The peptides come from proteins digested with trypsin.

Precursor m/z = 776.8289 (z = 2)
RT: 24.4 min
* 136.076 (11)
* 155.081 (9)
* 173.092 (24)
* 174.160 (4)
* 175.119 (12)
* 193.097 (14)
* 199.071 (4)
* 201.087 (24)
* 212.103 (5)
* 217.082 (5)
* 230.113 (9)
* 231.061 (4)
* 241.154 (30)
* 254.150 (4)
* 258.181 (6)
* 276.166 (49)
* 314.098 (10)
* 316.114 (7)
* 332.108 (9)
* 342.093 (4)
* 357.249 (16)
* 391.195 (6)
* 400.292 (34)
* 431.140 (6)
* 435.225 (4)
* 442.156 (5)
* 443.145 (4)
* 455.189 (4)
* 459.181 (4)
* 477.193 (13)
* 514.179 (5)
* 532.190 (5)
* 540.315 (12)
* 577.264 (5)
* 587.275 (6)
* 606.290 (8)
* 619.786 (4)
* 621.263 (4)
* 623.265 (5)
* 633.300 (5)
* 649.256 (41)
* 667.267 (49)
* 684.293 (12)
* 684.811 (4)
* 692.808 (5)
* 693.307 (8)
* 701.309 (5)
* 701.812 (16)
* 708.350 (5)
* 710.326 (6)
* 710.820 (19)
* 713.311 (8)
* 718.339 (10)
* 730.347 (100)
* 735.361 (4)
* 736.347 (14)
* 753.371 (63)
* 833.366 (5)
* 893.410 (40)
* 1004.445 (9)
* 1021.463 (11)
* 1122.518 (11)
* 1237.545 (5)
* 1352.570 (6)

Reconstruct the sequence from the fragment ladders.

A neutral mass of 1551.643 Da follows from the precursor at m/z 776.8289 with charge 2+.

y fragments, read from the C-terminus, starting with one water and one proton (19.018):
y1 175.119: +156.101 = R
y2 276.166: +101.047 = T
y3 391.195: +115.029 = D
y5 633.300: +242.105 = a mass that would fit N + Q
y6 730.347: +97.047 = P
y7 893.410: +163.063 = Y
y8 1021.463: +128.053 = Q
y9 1122.518: +101.055 = T
y10 1237.545: +115.027 = D
y11 1352.570: +115.025 = D
Between the last y ion and the whole peptide (MH+): 200.08 = a mass that would fit A + E, or C + P

b-ion ladder, read starting at the N-terminus, from a single proton (1.007):
b2 201.087: +200.080 = a mass that would fit A + E, or C + P
b3 316.114: +115.027 = D
b4 431.140: +115.026 = D
b5 532.190: +101.050 = T

These steps get as far as (200.080 Da)DDTQYP(242.105 Da)DTR, leaving the gaps open.

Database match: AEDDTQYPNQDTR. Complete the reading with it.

200.080 = AE (calculated 200.080)
242.105 = NQ (calculated 242.102)
Total: 1551.644 Da calculated, 1551.643 Da from the precursor.

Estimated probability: 99%
Annotation: 136.076: Imm-Y, 173.092: a2+, 175.119: y1+, 199.071: internal DT-H2O, 201.087: b2+, 212.103: internal PN, 217.082: internal DT, 230.113: internal TQ, 231.061: internal DD, 276.166: y2+, 314.098: internal DDT-H2O, 316.114: b3+, 332.108: internal DDT, 391.195: y3+, 431.140: b4+, 455.189: internal PNQD, 459.181: internal NQDT, 514.179: b5-H2O+, 532.190: b5+, 633.300: y5+, 730.347: y6+, 893.410: y7+, 1004.445: y8-NH3+, 1021.463: y8+, 1122.518: y9+, 1237.545: y10+, 1352.570: y11+